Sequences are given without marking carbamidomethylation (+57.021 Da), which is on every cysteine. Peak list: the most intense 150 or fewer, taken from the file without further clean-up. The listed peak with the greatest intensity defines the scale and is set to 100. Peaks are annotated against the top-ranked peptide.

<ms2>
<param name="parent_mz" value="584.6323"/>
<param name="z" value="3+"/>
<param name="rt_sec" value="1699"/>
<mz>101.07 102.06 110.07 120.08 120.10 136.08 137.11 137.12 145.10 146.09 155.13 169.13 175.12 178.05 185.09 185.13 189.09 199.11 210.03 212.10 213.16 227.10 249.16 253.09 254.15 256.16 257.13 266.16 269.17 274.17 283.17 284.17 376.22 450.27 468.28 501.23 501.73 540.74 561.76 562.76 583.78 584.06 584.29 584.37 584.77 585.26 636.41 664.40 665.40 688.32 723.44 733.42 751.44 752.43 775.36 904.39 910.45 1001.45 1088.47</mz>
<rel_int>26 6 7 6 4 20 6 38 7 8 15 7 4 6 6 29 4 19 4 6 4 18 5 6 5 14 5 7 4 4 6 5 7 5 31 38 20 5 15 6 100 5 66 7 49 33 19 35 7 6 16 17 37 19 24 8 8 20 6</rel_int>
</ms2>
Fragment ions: imm. E (102.06), y1-18 (137.12), y1 (155.13), SP internal (185.09), ST internal (189.09), TP internal (199.11), PE internal (227.10), b2 (254.15), y2-18 (266.16), b5-18^2+ (274.17), b5^2+ (283.17), y2 (284.17), b7^2+ (376.22), b4-18 (450.27), b4 (468.28), y9^2+ (501.23), y9^2+ iso1 (501.73), a6 (636.41), b6 (664.40), b6 iso1 (665.40), y6 (688.32), a7 (723.44), b7-18 (733.42), b7 (751.44), y7 (775.36), y8 (904.39), y9 (1001.45), y10 (1088.47)
Assignment: SR[Label:13C(6)15N(4)]LTPVSPESSSTEEK[Label:13C(6)15N(2)]
Match probability: 0.99
Lower-ranked matches: none
PTMs: a heavy SILAC label on R2 and a heavy SILAC label on K16
Molecular formula: C59[13C]12H120N14[15N]6O30
Calculated monoisotopic mass: 1750.8704 Da
Share of listed intensity explained: 47%
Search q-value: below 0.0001
Source protein: Sequestosome-1 (SQSTM1, Q13501)
Precursor neutral mass: 1750.875 Da
Residues the ladder does not order: S1-R2, L3-T4, S11-E14

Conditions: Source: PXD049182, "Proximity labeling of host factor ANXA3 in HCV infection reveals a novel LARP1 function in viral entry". Recorded for this sample: organism: Homo sapiens; hepatitis C virus; strain: Huh7.5; material: cell lysate streptavidin pull-down; extract: biotinylated proteins, streptavidin enrichment, in-gel trypsin digest. Digestion: trypsin. The fragmentation method was HCD, and the measurements were made on Q Exactive.